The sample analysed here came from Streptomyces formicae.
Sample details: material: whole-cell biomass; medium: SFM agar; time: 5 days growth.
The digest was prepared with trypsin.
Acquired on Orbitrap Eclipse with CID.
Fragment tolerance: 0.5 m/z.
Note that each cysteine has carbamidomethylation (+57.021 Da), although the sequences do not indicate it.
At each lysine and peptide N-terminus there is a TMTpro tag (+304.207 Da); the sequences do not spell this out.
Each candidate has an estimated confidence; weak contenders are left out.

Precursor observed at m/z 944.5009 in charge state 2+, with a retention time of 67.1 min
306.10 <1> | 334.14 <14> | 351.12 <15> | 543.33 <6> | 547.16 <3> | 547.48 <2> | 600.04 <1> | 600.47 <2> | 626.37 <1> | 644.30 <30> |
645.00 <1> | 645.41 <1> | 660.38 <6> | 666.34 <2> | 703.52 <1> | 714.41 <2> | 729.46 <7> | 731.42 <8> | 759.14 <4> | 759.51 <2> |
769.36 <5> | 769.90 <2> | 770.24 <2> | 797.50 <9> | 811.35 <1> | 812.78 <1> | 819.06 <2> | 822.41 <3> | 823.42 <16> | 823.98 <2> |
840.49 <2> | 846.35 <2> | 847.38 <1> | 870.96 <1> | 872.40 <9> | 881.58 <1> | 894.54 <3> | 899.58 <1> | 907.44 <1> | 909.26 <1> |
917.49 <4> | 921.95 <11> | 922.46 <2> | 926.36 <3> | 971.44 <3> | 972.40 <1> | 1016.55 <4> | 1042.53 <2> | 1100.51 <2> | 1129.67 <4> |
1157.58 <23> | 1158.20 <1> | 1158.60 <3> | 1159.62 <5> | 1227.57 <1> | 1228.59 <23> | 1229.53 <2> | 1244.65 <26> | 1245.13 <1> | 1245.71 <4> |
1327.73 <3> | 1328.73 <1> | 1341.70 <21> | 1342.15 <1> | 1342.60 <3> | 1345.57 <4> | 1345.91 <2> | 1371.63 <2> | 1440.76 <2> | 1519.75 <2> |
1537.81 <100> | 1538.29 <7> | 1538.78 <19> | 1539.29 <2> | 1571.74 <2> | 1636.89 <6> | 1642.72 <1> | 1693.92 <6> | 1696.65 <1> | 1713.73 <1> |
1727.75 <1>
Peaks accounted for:
729.46 y7
1042.53 y10
1228.59 y12
1341.70 y13
660.38 b3
846.35 b5
1159.62 b8
1440.76 b11-18
1016.55 a7
847.38 b5 isotope
1229.53 y12 isotope
Leading candidate: EILGEPTDPDSALAR (90%)
Modified residues: only the fixed ones; Molecular formula: C75[13C]7H135N19[15N]2O29; Mass error: -2.0 ppm; Share of listed intensity explained: 16%; Backbone bonds with an ion: 4 of 14; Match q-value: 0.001; Source protein: Siderophore biosynthesis non-ribosomal peptide synthetase modules, Bacillibactin synthetase component F (KY5_0741, A0A291Q209); Position in protein: 1244-1258; Observed mass: 1886.987 Da; Order not shown by the fragments: E1-I2, G4-E5, P6-D8, P9-R15